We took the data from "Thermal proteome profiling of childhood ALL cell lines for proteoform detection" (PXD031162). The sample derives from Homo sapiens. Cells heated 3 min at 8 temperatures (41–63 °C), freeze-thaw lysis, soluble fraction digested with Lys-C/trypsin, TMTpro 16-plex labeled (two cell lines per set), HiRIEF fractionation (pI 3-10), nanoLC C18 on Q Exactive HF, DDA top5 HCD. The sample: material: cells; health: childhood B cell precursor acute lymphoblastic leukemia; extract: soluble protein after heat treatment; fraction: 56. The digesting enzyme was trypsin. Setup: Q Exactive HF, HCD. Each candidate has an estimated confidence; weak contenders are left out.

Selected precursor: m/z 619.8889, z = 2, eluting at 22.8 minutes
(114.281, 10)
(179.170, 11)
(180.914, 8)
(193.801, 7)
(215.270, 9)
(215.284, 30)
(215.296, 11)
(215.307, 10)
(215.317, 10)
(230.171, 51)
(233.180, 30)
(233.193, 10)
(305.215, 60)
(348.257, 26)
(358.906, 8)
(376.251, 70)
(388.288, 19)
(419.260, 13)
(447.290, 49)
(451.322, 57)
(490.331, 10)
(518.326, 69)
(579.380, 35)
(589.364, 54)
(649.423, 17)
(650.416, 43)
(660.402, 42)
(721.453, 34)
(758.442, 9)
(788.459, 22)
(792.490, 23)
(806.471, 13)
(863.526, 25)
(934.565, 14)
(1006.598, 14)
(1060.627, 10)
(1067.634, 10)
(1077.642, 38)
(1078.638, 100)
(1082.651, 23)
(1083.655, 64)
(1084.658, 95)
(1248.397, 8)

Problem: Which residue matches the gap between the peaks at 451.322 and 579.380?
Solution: The residue mass of glutamine (Q) is 128.059, which matches the gap of 128.058.

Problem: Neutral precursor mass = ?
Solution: In daltons, 1237.763, from (m/z − 1.00728) × 2.

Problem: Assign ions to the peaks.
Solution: 305.215 = tag ion; 348.257 = a(1); 376.251 = b(1); 447.290 = b(2); 451.322 = y(1); 490.331 = a(3); 518.326 = b(3); 579.380 = y(2); 589.364 = b(4); 650.416 = y(3); 660.402 = b(5); 721.453 = y(4); 788.459 = b(6); 792.490 = y(5); 863.526 = y(6)

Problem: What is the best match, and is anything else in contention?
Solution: [+304.2071]-AAAAAQK[+304.2071], 99%

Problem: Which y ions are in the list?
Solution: y1, y2, y3, y4, y5 and y6.

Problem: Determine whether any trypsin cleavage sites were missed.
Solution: Zero.